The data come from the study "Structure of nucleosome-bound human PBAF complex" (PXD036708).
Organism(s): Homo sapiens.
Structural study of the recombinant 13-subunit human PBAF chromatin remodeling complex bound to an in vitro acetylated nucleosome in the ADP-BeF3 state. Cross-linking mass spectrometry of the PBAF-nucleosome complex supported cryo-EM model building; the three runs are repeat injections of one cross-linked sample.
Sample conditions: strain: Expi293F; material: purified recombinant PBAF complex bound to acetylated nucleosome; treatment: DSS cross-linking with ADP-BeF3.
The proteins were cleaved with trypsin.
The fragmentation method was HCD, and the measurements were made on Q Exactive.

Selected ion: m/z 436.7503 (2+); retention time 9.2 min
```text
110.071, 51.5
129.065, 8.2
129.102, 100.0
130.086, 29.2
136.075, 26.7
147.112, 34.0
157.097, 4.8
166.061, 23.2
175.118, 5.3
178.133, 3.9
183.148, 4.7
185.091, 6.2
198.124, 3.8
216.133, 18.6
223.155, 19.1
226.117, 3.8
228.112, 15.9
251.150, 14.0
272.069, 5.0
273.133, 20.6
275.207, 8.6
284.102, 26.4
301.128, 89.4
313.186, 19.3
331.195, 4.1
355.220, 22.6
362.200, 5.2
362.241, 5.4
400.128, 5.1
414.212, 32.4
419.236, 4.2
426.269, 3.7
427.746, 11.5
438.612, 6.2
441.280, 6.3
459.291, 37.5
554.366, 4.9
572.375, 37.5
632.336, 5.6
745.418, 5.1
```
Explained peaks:
- y1, 147.112
- y2, 275.207
- y3, 362.241
- y4, 459.291
- y5, 572.375
- y6++, 355.220
- b2, 301.128
- b3, 414.212
- y1-H2O, 129.102
- y1-NH3, 130.086
- y4-H2O, 441.280
- y5-H2O, 554.366
- a2, 273.133
- precursor-H2O++, 427.746
- int. PS-CO, 157.097
- int. PS, 185.091
- int. SK-H2O, 198.124
- int. SK, 216.133
- int. HL-CO, 223.155
- int. HL, 251.150
- int. PSK, 313.186
- int. LPSK, 426.269
- immonium H, 110.071
- immonium Y, 136.075
Ranked matches:
- YHLPSKK 0.99
Calculated monoisotopic mass: 871.4916 Da
Precursor mass error: -6.3 ppm
Share of listed intensity explained: 82%
Backbone bonds with an ion: 6 of 6
Taxon: Homo sapiens
Order not shown by the fragments: none